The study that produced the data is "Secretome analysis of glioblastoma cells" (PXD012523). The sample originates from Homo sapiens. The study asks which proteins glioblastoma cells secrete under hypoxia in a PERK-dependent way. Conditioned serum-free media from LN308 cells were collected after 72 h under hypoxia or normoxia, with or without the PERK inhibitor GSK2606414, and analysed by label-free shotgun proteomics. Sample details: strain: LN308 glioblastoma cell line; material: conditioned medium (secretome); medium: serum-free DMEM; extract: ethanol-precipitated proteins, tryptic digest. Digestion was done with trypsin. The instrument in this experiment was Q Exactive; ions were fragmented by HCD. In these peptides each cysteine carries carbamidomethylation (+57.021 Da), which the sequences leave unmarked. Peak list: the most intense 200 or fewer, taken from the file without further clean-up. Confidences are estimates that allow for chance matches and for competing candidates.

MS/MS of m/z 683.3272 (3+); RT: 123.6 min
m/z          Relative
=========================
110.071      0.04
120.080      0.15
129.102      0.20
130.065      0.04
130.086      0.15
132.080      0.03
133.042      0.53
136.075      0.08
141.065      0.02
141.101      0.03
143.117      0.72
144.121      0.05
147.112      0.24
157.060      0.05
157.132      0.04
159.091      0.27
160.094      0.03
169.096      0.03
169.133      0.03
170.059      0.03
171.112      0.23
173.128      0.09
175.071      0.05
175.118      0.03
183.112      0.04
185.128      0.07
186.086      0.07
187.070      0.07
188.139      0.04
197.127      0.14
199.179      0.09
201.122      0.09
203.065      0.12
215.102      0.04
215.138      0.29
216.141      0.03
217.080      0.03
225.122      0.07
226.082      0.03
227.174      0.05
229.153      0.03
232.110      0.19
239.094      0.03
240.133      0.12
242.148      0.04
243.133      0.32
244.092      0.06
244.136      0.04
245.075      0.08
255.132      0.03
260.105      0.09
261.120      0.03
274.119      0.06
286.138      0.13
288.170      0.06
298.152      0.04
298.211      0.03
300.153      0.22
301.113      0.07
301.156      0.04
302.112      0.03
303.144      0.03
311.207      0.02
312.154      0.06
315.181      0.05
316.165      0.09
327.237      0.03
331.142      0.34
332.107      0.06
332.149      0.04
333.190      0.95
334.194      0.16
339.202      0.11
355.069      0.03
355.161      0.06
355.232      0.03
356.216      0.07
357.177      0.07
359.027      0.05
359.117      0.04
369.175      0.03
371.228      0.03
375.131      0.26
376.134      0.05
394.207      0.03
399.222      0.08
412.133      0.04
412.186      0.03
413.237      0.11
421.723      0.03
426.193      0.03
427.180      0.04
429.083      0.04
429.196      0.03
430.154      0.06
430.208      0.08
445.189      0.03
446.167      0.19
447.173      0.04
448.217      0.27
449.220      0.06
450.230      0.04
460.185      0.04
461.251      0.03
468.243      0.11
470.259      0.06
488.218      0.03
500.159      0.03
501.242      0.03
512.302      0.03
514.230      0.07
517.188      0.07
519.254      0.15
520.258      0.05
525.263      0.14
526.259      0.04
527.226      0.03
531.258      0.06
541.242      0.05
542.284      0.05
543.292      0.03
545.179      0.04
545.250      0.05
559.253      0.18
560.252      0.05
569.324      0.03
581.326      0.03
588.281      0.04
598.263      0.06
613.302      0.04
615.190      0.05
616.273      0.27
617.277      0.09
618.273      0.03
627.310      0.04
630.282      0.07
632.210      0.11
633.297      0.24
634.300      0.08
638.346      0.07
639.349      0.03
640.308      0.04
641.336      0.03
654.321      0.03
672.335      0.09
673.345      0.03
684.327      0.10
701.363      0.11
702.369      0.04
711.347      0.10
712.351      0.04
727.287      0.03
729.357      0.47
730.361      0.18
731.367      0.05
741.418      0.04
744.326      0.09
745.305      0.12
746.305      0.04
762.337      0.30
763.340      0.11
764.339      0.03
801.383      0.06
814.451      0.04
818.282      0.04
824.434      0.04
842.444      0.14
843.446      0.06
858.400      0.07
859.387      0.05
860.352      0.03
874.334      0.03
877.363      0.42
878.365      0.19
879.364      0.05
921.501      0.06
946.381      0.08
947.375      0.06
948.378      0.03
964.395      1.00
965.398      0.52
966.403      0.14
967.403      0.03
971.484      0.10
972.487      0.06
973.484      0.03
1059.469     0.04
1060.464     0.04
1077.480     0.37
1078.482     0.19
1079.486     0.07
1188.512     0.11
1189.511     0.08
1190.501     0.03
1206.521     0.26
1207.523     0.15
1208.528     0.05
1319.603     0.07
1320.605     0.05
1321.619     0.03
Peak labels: 964.40 = y8, 333.19 = y2, 143.12 = a2, 133.04 = imm(C(cam)), 965.40 = y8 M+1, 729.36 = b7, 877.36 = y7, 1077.48 = y9, 331.14 = b3, 243.13 = int. IE, 762.34 = y6, 215.14 = int. IE-CO, 448.22 = y3, 159.09 = imm(W), 616.27 = b6, 1206.52 = y10, 375.13 = int. CVD, 633.30 = y5, 147.11 = y1, 171.11 = b2, 300.15 = int. DAL, 129.10 = y1-H2O, 878.37 = y7 M+1, 232.11 = int. CV-CO, 1078.48 = y9 M+1, 446.17 = int. CVDA, 730.36 = b7 M+1, 334.19 = y2 M+1, 519.25 = y4, 130.09 = y1-NH3, 1207.52 = y10 M+1, 842.44 = b8, 966.40 = y8 M+2, 286.14 = int. VDA, 745.31 = y6-NH3, 203.07 = int. SD, 701.36 = a7, 1188.51 = y10-H2O, 763.34 = y6 M+1, 413.24 = int. DALI, 971.48 = b9, 711.35 = b7-H2O, 617.28 = b6 M+1, 744.33 = y6-H2O, 260.11 = int. CV, 199.18 = int. LI-CO, 201.12 = int. LS, 173.13 = int. LS-CO, 316.17 = y2-NH3, 399.22 = int. VDAL, 634.30 = y5 M+1, 1189.51 = y10-H2O M+1, 430.21 = b4, 946.38 = y8-H2O, 245.08 = int. DE, 225.12 = int. IE-H2O, 301.11 = int. NAD, 1079.49 = y9 M+2, 186.09 = int. NA, 1319.60 = y11, 187.07 = int. DA, 356.22 = int. LIE, 185.13 = int. AL, 449.22 = y3 M+1, 274.12 = int. LC, 244.09 = int. EN, 332.11 = int. SDE, 430.15 = int. DENA, 843.45 = b8 M+1, 598.26 = b6-H2O, 972.49 = b9 M+1, 144.12 = a2 M+1, 879.36 = y7 M+2, 376.13 = int. CVD M+1, 731.37 = b7 M+2, 520.26 = y4 M+1, 1208.53 = y10 M+2, 175.07 = int. SD-CO, 1320.61 = y11 M+1, 227.17 = int. LI, 315.18 = y2-H2O, 215.10 = int. VD, 447.17 = int. CVDA M+1, 824.43 = b8-H2O, 712.35 = b7-H2O M+1, 1059.47 = y9-H2O, 359.12 = int. DEN, 1060.46 = y9-H2O M+1, 244.14 = int. IE M+1, 332.15 = b3 M+1, 588.28 = a6, 157.13 = int. AL-CO, 702.37 = a7 M+1, 183.11 = int. LS-H2O, 814.45 = a8, 301.16 = int. DAL M+1, 746.31 = y6-NH3 M+1, 303.14 = a3, 217.08 = int. DE-CO, 501.24 = y4-H2O, 527.23 = b5-H2O, 445.19 = int. ELSD, 488.22 = int. LCVD, 302.11 = int. DW, 226.08 = int. EN-H2O, 216.14 = int. IE-CO M+1, 1321.62 = y11 M+2, 764.34 = y6 M+2, 973.48 = b9 M+2, 967.40 = y8 M+3, 298.21 = int. ALI, 160.09 = imm(W) M+1
Putative peptide: GLCVDALIELSDENADWK
Reliability: very strong, 99%
PTMs: only the fixed ones | Elemental formula: C88H138N22O32S | Monoisotopic mass: 2046.9568 Da | Mass error: +1.4 ppm | Backbone bonds with an ion: 15 of 17 | Protein: Follistatin-related protein 1 (FSTL1, Q12841) | Residues: 195-212 | Measured neutral mass: 2046.960 Da